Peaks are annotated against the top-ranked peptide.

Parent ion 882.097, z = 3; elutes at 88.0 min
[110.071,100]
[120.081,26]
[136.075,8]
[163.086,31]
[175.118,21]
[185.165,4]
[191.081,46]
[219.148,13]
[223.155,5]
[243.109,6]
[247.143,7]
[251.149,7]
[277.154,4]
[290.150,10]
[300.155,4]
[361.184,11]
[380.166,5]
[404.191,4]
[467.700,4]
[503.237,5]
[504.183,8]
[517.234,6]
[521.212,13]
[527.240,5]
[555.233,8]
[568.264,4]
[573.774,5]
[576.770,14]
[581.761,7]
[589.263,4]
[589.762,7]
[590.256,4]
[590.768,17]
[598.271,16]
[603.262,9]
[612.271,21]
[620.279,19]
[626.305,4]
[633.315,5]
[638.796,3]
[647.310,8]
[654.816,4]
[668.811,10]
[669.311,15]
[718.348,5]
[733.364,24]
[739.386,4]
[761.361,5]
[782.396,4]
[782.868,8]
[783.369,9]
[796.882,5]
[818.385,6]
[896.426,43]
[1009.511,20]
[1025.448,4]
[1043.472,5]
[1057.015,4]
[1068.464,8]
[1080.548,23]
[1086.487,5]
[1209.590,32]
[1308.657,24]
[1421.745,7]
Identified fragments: 175.118 [y1 +R], 361.184 [y3 +GE], 521.212 [y4 +C(+57.02)], 620.279 [y5 +V], 733.364 [y6 +L], 896.426 [y7 +Y], 1009.511 [y8 +L], 1080.548 [y9 +A], 1209.590 [y10 +E], 1308.657 [y11 +V], 1421.745 [y12 +L], 1057.015 [y18^2], 191.081 [b1 +(+43.01)-F], 290.150 [b2 +V], 404.191 [b3 +N], 669.311 [b5 +QH], 782.396 [b6 +L], 612.271 [b10^2], 668.811 [b11^2 +L], 718.348 [b12^2 +V], 782.868 [b13^2 +E], 818.385 [b14^2 +A], 504.183 [y4-17], 1068.464 [b9-18], 163.086 [a1], 223.155 [int(HL-28)], 243.109 [int(NQ)], 251.149 [int(HL)], 277.154 [int(LY)], 300.155 [int(VEA)], 380.166 [int(NQH)], 110.071 [H immonium], 120.081 [F immonium], 136.075 [Y immonium], 783.369 [b13^2 iso1]
What it could be:
#1 (+43.01)-FVNQHLC(+57.02)GSHLVEALYLVC(+57.02)GER: firm, 99%
Calculated monoisotopic mass: 2643.2686 Da
Share of listed intensity explained: 76%
Observed mass: 2643.269 Da
Order not shown by the fragments: C7-H10, G20-E21

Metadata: Taxonomy: Homo sapiens. The study compares the proteins secreted by human tracheal/bronchial epithelial cells (hBEC) and small airway epithelial cells (hSAEC), with and without RSV infection. It profiles both culture supernatants and isolated exosomes. A workflow set up in telomerase-immortalized cells was then applied to three independently derived primary cultures. Dissociation method: HCD.